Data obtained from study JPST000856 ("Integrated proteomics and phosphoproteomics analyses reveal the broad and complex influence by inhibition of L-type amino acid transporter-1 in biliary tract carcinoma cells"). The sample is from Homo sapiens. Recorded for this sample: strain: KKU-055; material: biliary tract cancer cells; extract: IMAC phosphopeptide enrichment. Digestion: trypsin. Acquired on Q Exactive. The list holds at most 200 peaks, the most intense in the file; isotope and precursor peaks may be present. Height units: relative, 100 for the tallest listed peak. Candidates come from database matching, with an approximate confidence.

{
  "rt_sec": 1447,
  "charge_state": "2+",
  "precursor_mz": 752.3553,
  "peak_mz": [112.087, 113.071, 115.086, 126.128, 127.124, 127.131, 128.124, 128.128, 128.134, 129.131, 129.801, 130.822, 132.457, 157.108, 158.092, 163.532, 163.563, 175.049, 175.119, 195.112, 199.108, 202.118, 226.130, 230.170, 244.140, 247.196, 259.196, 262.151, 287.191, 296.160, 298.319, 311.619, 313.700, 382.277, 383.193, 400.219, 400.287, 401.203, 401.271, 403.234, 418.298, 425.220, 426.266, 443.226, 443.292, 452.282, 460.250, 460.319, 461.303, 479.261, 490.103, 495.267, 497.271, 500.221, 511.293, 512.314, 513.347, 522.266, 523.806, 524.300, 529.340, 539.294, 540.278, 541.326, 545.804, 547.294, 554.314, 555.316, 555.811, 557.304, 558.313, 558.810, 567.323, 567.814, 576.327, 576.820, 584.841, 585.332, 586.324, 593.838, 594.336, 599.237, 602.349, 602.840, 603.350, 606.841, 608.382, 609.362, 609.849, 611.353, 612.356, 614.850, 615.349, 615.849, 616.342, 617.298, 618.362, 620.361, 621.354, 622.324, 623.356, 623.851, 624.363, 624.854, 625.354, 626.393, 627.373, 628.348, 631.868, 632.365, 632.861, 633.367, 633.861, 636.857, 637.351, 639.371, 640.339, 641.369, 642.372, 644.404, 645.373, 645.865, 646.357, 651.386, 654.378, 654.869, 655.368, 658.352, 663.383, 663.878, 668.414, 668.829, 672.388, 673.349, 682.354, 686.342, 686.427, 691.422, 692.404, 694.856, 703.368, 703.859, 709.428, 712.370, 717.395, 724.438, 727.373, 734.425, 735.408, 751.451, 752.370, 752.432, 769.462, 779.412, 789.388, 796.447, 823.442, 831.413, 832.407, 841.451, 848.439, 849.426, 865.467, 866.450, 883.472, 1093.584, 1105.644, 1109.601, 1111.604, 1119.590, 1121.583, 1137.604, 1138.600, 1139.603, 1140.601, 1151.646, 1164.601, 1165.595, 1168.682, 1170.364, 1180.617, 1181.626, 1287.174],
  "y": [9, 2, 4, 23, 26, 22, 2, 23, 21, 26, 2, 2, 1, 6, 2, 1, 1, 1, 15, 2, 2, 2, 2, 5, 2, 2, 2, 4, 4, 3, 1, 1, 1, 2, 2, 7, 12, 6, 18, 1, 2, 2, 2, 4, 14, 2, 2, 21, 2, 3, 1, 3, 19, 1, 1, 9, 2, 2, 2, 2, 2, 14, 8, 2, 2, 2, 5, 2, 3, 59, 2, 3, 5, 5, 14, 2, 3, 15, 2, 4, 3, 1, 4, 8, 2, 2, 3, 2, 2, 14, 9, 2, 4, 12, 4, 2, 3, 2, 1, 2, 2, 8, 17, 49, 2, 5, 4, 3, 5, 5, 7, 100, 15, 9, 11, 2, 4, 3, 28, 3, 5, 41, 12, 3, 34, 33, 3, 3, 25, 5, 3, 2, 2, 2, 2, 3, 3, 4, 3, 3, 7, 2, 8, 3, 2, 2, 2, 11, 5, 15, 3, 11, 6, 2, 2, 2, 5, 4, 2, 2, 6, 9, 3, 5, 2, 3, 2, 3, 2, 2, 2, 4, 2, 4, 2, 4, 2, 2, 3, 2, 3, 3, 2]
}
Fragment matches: y5 at 557.304, tag reporter at 127.124, tag reporter at 129.131, tag reporter at 128.128, tag reporter at 126.128, tag reporter at 127.131, tag reporter at 128.134, y1 at 175.119, b2 at 443.292, y5-H2O at 539.294, b5-H3PO4 at 849.426, imm(R-NH3) at 112.087, b3-H3PO4 at 512.314, y5-NH3 at 540.278, parent-H3PO4^2 at 703.368, y1-H2O at 157.108, tag ion at 230.170, y4-NH3 at 443.226, y2 at 262.151, b1 at 287.191, y6-H3PO4 at 640.339, b4-H3PO4 at 668.414, b5-H3PO4^2 at 425.220, b2-NH3 at 426.266, y2-H2O at 244.140, y1-NH3 at 158.092, b7-H3PO4^2 at 522.266, y7-H3PO4 at 796.447, a1 at 259.196, tag reporter at 128.124, y4 at 460.250
Call: (tmt)-GRS(ph)RT(ph)PPTSR
Posterior probability: 99%
PTMs: a TMT 6/10/11-plex tag on the N-terminus, phosphorylation on S3 and phosphorylation on T5 | Theoretical neutral mass: 1502.6959 Da | Error: +0.1 ppm | Share of listed intensity explained: 27% | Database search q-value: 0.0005 | Measured neutral mass: 1502.696 Da | Order not fixed by the main ion series: S3-T5, P7-T8